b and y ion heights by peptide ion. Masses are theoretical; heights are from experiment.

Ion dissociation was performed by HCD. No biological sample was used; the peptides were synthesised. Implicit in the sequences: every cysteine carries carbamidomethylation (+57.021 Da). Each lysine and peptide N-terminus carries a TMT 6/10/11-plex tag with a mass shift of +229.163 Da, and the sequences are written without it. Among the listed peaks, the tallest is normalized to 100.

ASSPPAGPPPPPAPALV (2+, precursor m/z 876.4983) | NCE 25
231.170 14 y2+
301.207 1 b1+
302.207 2 y3+
388.239 3 b2+
399.260 100 y4+
475.271 15 b3+
567.350 7 y6+
572.324 2 b4+
664.403 23 y7+
740.414 21 b6+
761.456 33 y8+
797.435 91 b7+
858.508 21 y9+
894.488 44 b8+
955.561 19 y10+
991.541 22 b9+
1012.583 5 y11+
1088.594 11 b10+
1185.646 3 b11+
1277.725 3 y14+
1353.736 69 b13+

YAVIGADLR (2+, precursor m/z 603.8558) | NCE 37
175.119 25 y1+
288.203 100 y2+
393.234 13 b1+
403.230 1 y3+
464.271 21 b2+
531.289 2 y5+
563.339 26 b3+
644.373 3 y6+
676.423 13 b4+
733.445 6 b5+
804.482 5 b6+
814.478 10 y8+
919.509 33 b7+
1032.593 2 b8+

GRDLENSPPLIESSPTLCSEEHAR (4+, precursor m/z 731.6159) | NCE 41
175.119 33 y1+
246.156 7 y2+
279.664 7 b3++
287.192 3 b1+
383.215 19 y3+
400.727 6 b5++
457.748 8 b6++
501.264 59 b7++
512.258 14 y4+
549.791 41 b8++
558.320 7 b3+
598.317 57 b9++
654.859 100 b10++
711.401 25 b11++
728.332 24 y6+
775.922 20 b12++
800.446 4 b5+
819.438 7 b13++
862.954 4 b14++
888.363 32 y7+
914.489 5 b6+
1001.447 18 y8+
1102.495 12 y9+
1199.547 17 y10+
1308.711 10 b10+
1502.654 4 y13+

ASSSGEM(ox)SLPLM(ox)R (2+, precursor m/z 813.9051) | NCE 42
175.119 100 y1+
301.207 91 b1+
388.239 50 b2+
475.271 38 b3+
532.291 7 y4+
562.303 33 b4+
619.325 35 b5+
645.375 10 y5+
732.407 7 y6+
748.367 92 b6+
895.403 8 b7+
982.435 14 b8+
1095.519 7 b9+

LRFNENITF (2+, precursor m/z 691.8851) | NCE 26
166.086 9 y1+
267.134 33 y2+
343.254 2 b1+
380.737 3 b4++
445.258 13 b5++
494.261 3 y4+
499.355 4 b2+
502.280 42 b6++
558.822 67 b7++
609.346 100 b8++
760.467 2 b4+
889.509 6 b5+
1003.552 24 b6+
1040.516 3 y8+
1116.636 29 b7+
1217.684 5 b8+

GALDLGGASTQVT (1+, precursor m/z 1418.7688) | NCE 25
287.192 2 b1+
358.229 7 b2+
471.313 16 b3+
586.340 95 b4+
699.424 43 b5+
720.352 1 y8+
756.445 23 b6+
813.467 16 b7+
833.436 4 y9+
884.504 44 b8+
948.463 2 y10+
971.536 28 b9+
1061.547 2 y11+
1072.584 22 b10+
1132.584 1 y12+
1200.642 54 b11+
1299.711 100 b12+

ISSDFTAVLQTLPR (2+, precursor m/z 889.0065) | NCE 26
343.254 50 b1+
632.345 100 b4+
1145.668 50 y10+
1434.759 50 y13+

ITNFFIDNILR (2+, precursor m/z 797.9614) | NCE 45
175.119 88 y1+
288.203 13 y2+
343.254 47 b1+
401.287 10 y3+
444.302 18 b2+
515.330 100 y4+
558.345 48 b3+
630.357 9 y5+
705.413 70 b4+
743.441 7 y6+
852.482 41 b5+
890.509 8 y7+
965.566 4 b6+
1037.578 7 y8+
1080.593 23 b7+
1151.621 8 y9+
1194.636 12 b8+
1252.668 14 y10+

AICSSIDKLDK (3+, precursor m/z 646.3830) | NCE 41
301.207 85 b1+
376.276 100 y1+
414.291 34 b2+
481.326 59 y4++
491.303 27 y2+
538.839 6 y5++
574.322 22 b3+
595.381 4 y6++
604.387 25 y3+
638.897 4 y7++
661.354 17 b4+
667.381 10 b8++
682.414 5 y8++
723.923 6 b9++
748.386 28 b5+
762.429 20 y9++
781.437 23 b10++
818.971 15 y10++
861.470 12 b6+
961.645 6 y4+
976.497 49 b7+
1076.672 6 y5+
1189.756 3 y6+
1363.820 3 y8+

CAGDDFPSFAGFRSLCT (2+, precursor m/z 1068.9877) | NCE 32
280.096 5 y2+
390.201 27 b1+
461.238 14 b2+
518.259 5 b3+
633.286 41 b4+
748.313 100 b5+
829.385 14 b13++
840.403 9 y7+
872.901 5 b14++
895.382 27 b6+
911.440 9 y8+
929.443 5 b15++
1009.459 9 b16++
1242.594 18 y11+
1389.662 36 y12+
1504.689 9 y13+